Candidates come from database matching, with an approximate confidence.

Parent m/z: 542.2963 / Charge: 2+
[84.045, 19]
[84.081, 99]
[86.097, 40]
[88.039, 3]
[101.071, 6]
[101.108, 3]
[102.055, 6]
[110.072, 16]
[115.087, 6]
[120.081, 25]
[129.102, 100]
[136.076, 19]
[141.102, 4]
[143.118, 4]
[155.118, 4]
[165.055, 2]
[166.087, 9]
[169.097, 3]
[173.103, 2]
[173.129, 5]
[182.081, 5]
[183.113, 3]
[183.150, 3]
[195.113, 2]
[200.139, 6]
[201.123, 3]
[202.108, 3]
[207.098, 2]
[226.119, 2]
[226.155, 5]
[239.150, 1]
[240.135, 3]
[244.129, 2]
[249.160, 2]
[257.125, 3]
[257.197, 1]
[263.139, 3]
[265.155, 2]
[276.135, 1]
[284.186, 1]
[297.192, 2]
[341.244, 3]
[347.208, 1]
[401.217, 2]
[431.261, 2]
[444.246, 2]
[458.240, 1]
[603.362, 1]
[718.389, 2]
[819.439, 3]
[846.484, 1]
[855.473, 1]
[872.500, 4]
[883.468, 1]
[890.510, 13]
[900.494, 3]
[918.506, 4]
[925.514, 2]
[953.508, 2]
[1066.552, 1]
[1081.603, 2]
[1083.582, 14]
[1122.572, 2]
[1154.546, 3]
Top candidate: KAFQKDTVF (fairly confident)
Mods: none | Theoretical neutral mass: 1082.5760 Da | Error: +1.8 ppm | Matched intensity: 44% | Protein's organism: Homo sapiens | Observed mass: 1082.578 Da
Fragment assignments: imm. Q-NH3 (84.045); imm. K-NH3 (84.081); imm. D (88.039); imm. Q (101.071); a1 (101.108); imm. F (120.081); y1 (166.087); b2-NH3 (183.113); b2 (200.139); y2 (265.155); b3 (347.208); b7-H2O 2+ (401.217); b4-NH3 (458.240); b5 (603.362); b6 (718.389); b7 (819.439); a8 (890.510); b8-H2O (900.494); b8 (918.506); parent (1083.582)

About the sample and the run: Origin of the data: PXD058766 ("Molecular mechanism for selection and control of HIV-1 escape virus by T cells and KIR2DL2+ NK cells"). Organisms in this study: Homo sapiens and Human immunodeficiency virus 1. Recorded for this sample: strain: CD4.221-C*12:02; material: B lymphoblastoid cells; treatment: HIV-1 NL4-3 PolV472A infection; genotype: virus Pol V472A mutant; time: 3 days post infection; extract: HLA class I peptides (W6/32 immunoprecipitation); fraction: even fraction pool. No protease was used to prepare these peptides. Instrument for these spectra: Q Exactive HF.